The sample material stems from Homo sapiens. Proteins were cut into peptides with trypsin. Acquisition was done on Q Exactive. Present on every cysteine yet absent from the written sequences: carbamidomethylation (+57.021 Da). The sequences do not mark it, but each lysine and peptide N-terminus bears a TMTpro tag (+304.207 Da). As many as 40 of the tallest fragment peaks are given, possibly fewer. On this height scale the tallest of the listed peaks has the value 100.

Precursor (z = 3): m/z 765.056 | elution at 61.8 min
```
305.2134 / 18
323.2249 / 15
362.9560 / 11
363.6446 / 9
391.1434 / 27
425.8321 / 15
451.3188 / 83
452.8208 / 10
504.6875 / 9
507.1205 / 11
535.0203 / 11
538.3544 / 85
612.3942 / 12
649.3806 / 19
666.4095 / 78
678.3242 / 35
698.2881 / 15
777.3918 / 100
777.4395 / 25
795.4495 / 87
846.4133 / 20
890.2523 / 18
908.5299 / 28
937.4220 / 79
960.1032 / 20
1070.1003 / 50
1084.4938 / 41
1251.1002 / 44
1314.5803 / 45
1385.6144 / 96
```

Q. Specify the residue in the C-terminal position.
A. It is lysine (K).

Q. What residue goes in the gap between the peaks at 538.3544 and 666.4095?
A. Gap 128.0551: glutamine (Q), residue mass 128.0586.

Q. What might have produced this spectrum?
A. {"EEDVCFTEALEQSK": "almost certain, 99%"}

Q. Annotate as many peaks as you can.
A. tag ion (305.2134), y1 (451.3188), y2 (538.3544), y3-NH3 (649.3806), y3 (666.4095), b3 (678.3242), b4 (777.3918), y4-H2O (777.4395), y4 (795.4495), y5 (908.5299), b5 (937.4220), b6 (1084.4938), b8 (1314.5803), b9 (1385.6144)